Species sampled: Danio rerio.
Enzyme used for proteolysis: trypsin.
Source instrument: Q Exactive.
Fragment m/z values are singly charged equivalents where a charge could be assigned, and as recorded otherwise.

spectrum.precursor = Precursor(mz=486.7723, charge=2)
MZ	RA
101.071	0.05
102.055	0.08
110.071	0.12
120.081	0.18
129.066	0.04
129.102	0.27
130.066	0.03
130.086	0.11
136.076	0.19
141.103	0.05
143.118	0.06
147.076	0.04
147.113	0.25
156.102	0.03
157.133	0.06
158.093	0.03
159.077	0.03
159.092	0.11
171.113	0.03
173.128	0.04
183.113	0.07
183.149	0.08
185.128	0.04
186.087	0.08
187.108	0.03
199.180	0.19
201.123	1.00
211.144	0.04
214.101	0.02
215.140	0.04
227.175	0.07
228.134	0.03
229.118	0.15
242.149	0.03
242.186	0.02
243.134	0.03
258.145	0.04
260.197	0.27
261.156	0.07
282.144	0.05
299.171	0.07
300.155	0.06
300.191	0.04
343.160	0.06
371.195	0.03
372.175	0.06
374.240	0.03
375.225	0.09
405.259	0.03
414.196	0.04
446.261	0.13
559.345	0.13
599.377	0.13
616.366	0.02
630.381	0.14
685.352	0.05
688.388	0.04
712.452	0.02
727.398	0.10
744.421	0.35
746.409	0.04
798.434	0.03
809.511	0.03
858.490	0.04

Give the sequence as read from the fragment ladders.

With a charge of 2+, the precursor at m/z 486.7723 amounts to 971.530 Da as a neutral molecule.

Beginning at water plus a proton (19.018), read the y ions from the C-terminus:
y1 147.113: +128.095 = K
y2 260.197: +113.084 = L/I
y3 375.225: +115.028 = D
y4 446.261: +71.036 = A
y5 559.345: +113.084 = L/I
y6 630.381: +71.036 = A
y7 744.421: +114.040 = N
From the last y ion to the whole peptide (MH+): 228.12 = possibly D + L/I, or E + V

The b series is read from the N-terminus and starts from a proton (1.007):
b2 229.118: +228.111 = possibly D + L/I, or E + V, or M + P
b3 343.160: +114.042 = N
b4 414.196: +71.036 = A

That gives [gap 228.111]NALADLK; these steps do not settle the rest. L is written for L/I.

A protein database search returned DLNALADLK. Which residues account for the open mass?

228.111 = DL (calculated 228.111)
Its calculated mass is 971.529 Da, and the precursor gives 971.530.

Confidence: high, 99%
Fragment annotation: {"y1-H2O": 129.102, "y1-NH3": 130.086, "y1": 147.113, "internal AL-CO": 157.133, "internal NA-CO": 158.093, "internal AL": 185.128, "internal NA": 186.087, "a2": 201.123, "internal LN": 228.134, "b2": 229.118, "y2-H2O": 242.186, "y2": 260.197, "internal LNA": 299.171, "internal LAD": 300.155, "b3": 343.160, "internal ALAD": 371.195, "y3": 375.225, "b4": 414.196, "y4": 446.261, "y5": 559.345, "y6": 630.381, "y7-NH3": 727.398, "y7": 744.421}